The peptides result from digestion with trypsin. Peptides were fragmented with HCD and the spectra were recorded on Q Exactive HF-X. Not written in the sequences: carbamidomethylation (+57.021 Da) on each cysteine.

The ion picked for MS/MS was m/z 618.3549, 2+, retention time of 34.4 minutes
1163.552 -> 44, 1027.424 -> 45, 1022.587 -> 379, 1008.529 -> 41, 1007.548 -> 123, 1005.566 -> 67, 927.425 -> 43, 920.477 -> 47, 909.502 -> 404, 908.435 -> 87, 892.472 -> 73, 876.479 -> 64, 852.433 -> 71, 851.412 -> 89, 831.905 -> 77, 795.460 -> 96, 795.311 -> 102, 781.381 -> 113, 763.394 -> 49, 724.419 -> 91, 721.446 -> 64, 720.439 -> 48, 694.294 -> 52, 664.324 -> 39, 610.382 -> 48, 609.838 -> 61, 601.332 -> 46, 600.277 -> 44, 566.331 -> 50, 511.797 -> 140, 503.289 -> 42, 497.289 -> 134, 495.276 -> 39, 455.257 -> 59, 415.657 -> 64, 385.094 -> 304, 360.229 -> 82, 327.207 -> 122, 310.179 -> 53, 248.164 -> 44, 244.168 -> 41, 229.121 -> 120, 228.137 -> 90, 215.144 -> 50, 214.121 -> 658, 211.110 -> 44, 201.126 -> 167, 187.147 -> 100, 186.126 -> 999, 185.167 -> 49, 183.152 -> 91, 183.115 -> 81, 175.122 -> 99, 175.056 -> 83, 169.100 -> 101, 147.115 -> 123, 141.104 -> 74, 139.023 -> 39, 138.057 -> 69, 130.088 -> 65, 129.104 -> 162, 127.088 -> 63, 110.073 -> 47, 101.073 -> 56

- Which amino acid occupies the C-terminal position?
  K (lysine).

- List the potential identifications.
  NVINANLHNVK
Confidence in the match: near certain, 99%
Other candidates: none close

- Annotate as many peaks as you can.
  a2 186.126, b2 214.121, y8 909.502, y9 1022.587, y1-H2O 129.104, y9^2 511.797, y4 497.289, y1 147.115, b3 327.207, y7 795.460, y6 724.419, int(IN) 228.137, y3 360.229, y8-NH3 892.472, y9-NH3 1005.566, y1-NH3 130.088, b8 876.479, parent-NH3^2 609.838, y8^2 455.257, b3-NH3 310.179, H immonium 110.073, y9-NH3^2 503.289

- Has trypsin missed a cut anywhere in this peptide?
  No.

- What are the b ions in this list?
  b2, b3 and b8.

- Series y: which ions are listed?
  y1, y3, y4, y6, y7, y8 and y9.